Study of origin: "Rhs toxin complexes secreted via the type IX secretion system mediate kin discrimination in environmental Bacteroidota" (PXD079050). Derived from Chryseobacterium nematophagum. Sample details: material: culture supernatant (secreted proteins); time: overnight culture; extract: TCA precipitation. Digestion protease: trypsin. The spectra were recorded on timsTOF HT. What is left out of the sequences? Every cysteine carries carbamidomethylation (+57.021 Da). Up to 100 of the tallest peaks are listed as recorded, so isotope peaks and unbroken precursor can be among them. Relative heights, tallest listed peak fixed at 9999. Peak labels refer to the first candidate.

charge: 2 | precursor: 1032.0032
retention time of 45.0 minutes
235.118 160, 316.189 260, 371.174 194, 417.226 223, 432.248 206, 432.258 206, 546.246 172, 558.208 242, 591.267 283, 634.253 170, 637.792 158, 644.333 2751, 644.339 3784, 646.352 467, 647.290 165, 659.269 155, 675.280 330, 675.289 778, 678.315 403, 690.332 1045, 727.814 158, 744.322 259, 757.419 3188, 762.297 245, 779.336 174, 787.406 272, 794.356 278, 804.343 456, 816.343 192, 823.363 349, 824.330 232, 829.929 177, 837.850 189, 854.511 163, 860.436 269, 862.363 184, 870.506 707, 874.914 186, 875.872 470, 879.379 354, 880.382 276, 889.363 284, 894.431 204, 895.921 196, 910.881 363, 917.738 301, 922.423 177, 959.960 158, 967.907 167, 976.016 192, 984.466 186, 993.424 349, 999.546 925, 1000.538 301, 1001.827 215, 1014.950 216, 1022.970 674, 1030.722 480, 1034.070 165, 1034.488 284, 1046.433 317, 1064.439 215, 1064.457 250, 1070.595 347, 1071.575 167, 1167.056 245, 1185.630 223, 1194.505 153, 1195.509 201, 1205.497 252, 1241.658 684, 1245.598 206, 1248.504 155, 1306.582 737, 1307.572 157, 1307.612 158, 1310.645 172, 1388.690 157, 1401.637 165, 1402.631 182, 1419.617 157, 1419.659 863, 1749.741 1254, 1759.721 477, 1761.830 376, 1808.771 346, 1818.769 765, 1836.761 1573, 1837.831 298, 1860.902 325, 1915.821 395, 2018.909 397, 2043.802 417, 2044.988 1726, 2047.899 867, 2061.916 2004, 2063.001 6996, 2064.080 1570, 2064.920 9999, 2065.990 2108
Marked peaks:
* 432.258 = y4
* 644.333 = y6 +PD
* 757.419 = y7 +L
* 870.506 = y8 +I
* 999.546 = y9 +E
* 1070.595 = y10 +A
* 1241.658 = y12 +GN
* 1388.690 = y13 +F
* 1761.830 = y16 +Q[Deamidated]DE
* 1860.902 = y17 +V
* 546.246 = b5
* 675.280 = b6 +E
* 879.379 = b8 +FG
* 993.424 = b9 +N
* 1064.457 = b10 +A
* 1306.582 = b12 +EI
* 1419.659 = b13 +L
* 922.423 = y17-NH3 2+
* 804.343 = b7-H2O
* 862.363 = b8-NH3
* 1046.433 = b10-H2O
* 1401.637 = b13-H2O
* 1402.631 = b13-NH3
* 647.290 = a6
* 2063.001 = parent
* 880.382 = b8 13C
ID: TTVQ[Deamidated]DEFGNAEILPDGTVR (confidence 0.98)
Calculated mass: 2061.9855 Da
Mass error: +3.1 ppm
Bond coverage: 12 of 18
Precursor neutral mass: 2061.992 Da